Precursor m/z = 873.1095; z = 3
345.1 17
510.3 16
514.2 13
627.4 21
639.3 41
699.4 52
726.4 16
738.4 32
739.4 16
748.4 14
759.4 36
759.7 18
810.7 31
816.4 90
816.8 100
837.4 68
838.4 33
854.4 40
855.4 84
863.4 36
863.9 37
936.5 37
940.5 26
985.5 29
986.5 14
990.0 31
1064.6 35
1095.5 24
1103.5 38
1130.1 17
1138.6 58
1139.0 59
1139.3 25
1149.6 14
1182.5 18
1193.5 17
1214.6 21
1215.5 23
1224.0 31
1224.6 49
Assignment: AVPVREDM[Oxidation]APDLNEQVVVELYSK, 0.90
Elemental formula: C114H185N29O39S
Theoretical neutral mass: 2616.3105 Da
Precursor mass error: -1.5 ppm
Explained intensity: 40%
Bond coverage: 8 of 22
Measured neutral mass: 2616.307 Da
Order not fixed by the main ion series: A1-V2, P3-A9, P10-E14, L20-K23
Peak identities:
345.1 17 n/a
510.3 16 y4
514.2 13 n/a
627.4 21 n/a
639.3 41 y5
699.4 52 n/a
726.4 16 n/a
738.4 32 y6
739.4 16 y6 isotope
748.4 14 n/a
759.4 36 n/a
759.7 18 n/a
810.7 31 n/a
816.4 90 n/a
816.8 100 y14(2+) or y21(3+)
837.4 68 y7
838.4 33 y7 isotope
854.4 40 n/a
855.4 84 n/a
863.4 36 n/a
863.9 37 n/a
936.5 37 y8
940.5 26 b17(2+)
985.5 29 b9
986.5 14 b9 isotope
990.0 31 b18(2+)
1064.6 35 y9
1095.5 24 n/a
1103.5 38 n/a
1130.1 17 n/a
1138.6 58 n/a
1139.0 59 n/a
1139.3 25 n/a
1149.6 14 n/a
1182.5 18 n/a
1193.5 17 n/a
1214.6 21 n/a
1215.5 23 y21-NH3(2+) or y21-H2O(2+)
1224.0 31 n/a
1224.6 49 y21(2+)

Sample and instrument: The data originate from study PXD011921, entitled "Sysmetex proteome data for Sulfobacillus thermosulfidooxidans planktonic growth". Acetone-precipitated cell pellets dissolved in urea/thiourea, reduced (DTT), alkylated (iodoacetamide), digested with Lys-C then trypsin, STAGE tips; nanoACQUITY UPLC HSS T3 column, 180 min gradient, LTQ Orbitrap Elite positive mode, CID ion trap MS/MS. Experimental condition: organism: Sulfobacillus thermosulfidooxidans; strain: DSM 9293; genome: GCF_900176145.1; material: planktonic cells. Proteolysis: trypsin. Acquired on LTQ Orbitrap Elite. Low-resolution MS/MS; allow 0.5 m/z on fragment masses.